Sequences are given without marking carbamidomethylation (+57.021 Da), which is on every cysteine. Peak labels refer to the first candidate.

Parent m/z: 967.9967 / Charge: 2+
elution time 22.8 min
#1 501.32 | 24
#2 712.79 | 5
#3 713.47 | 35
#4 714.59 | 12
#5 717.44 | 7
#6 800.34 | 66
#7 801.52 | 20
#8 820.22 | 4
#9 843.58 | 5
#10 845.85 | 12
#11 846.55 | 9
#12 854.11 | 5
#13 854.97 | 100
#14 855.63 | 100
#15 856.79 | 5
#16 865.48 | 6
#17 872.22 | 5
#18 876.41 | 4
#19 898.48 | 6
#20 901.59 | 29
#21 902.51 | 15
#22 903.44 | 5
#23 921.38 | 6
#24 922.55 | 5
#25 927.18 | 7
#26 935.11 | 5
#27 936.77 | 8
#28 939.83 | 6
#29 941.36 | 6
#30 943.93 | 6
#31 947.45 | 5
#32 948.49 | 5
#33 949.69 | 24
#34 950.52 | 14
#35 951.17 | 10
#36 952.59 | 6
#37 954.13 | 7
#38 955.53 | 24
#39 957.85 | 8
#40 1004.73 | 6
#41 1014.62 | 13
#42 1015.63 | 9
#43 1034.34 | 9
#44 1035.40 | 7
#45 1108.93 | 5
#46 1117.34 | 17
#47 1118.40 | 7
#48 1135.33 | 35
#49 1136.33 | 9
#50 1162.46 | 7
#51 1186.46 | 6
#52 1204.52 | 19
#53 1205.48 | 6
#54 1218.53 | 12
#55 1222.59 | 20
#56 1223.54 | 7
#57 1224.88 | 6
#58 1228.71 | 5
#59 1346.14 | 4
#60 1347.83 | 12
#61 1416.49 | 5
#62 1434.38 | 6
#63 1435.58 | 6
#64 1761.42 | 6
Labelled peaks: 501.32: y4 | 713.47: y6 +PD | 800.34: y7 +S | 901.59: y8 +T | 1014.62: y9 +L | 1218.53: y11 +GF | 1347.83: y12 +E | 854.97: y15^2 +PTY | 717.44: b6 | 921.38: b8 +GF | 1034.34: b9 +L | 1135.33: b10 +T | 1222.59: b11 +S | 1204.52: b11-H2O | 714.59: y6+i | 801.52: y7+i | 902.51: y8+i | 1015.63: y9+i | 1136.33: b10+i | 1205.48: b11-H2O+i | 1223.54: b11+i
Suggested sequence: LLPTYEGFLTSPDPTQR
Confidence in the match: 99%
Alternative assignments: none close
Mass error: +0.2 ppm
Share of listed intensity explained: 53%
Bond coverage: 8 of 16

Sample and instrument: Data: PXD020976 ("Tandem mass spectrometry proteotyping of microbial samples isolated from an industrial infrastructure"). The digestion used trypsin. Acquisition instrument: LTQ Orbitrap. Expect fragment mass errors of up to 0.5 m/z.